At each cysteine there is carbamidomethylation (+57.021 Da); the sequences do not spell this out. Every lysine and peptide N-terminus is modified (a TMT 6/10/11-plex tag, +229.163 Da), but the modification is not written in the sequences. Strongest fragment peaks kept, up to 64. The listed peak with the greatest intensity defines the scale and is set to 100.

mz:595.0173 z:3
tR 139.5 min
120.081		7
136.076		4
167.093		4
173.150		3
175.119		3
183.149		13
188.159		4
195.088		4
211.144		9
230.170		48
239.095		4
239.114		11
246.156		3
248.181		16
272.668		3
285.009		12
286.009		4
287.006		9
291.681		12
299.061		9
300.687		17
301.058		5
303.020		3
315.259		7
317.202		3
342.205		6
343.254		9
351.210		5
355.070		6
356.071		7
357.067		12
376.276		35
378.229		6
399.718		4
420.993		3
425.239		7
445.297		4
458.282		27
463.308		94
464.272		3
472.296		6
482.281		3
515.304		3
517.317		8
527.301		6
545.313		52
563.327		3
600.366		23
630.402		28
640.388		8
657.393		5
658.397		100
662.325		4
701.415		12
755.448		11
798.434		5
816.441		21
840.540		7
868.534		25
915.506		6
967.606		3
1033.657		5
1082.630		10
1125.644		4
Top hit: LDSLPLVDTHSK - very high, 99%
Modified residues: only the fixed ones
Molecular formula: C74[13C]8H137N17[15N]2O24
Calculated monoisotopic mass: 1782.0293 Da
Error: +0.4 ppm
Explained intensity: 79%
Backbone bonds with an ion: 11 of 11
Protein match: Vimentin (VIM, P08670)
Position in protein: 428-439
Protein's organism: Homo sapiens
Order not shown by the fragments: none
Marked peaks:
120.081		7 ?
136.076		4 ?
167.093		4 ?
173.150		3 ?
175.119		3 ?
183.149		13 internal LP-28
188.159		4 ?
195.088		4 ?
211.144		9 internal LP
230.170		48 tag ion
239.095		4 ?
239.114		11 internal TH
246.156		3 ?
248.181		16 ?
272.668		3 ?
285.009		12 ?
286.009		4 ?
287.006		9 ?
291.681		12 y3-18(2+)
299.061		9 ?
300.687		17 y3(2+)
301.058		5 ?
303.020		3 ?
315.259		7 a1
317.202		3 ?
342.205		6 y4-18(2+)
343.254		9 b1
351.210		5 y4(2+)
355.070		6 ?
356.071		7 ?
357.067		12 ?
376.276		35 y1
378.229		6 ?
399.718		4 y5-18(2+)
420.993		3 ?
425.239		7 internal PLVD
445.297		4 y2-18
458.282		27 b2
463.308		94 y2
464.272		3 ?
472.296		6 ?
482.281		3 ?
515.304		3 ?
517.317		8 a3
527.301		6 b3-18
545.313		52 b3
563.327		3 y8(2+)
600.366		23 y3
630.402		28 a4
640.388		8 b4-18
657.393		5 ?
658.397		100 b4
662.325		4 ?
701.415		12 y4
755.448		11 b5
798.434		5 y5-18
816.441		21 y5
840.540		7 a6
868.534		25 b6
915.506		6 y6
967.606		3 b7
1033.657		5 ?
1082.630		10 b8
1125.644		4 y8

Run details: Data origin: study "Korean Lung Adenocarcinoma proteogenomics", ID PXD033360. The sample was taken from Homo sapiens. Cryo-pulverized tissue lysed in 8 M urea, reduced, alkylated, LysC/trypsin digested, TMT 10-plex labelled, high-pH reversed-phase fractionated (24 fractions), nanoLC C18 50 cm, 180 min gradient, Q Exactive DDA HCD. Sample details: material: lung tissue; clinical group: never-smoker lung adenocarcinoma without EGFR or ALK alteration; extract: tryptic peptides, high-pH reversed-phase fraction, global proteome; fraction: 6. Peptides were generated by digestion with trypsin. Acquired on Q Exactive with HCD.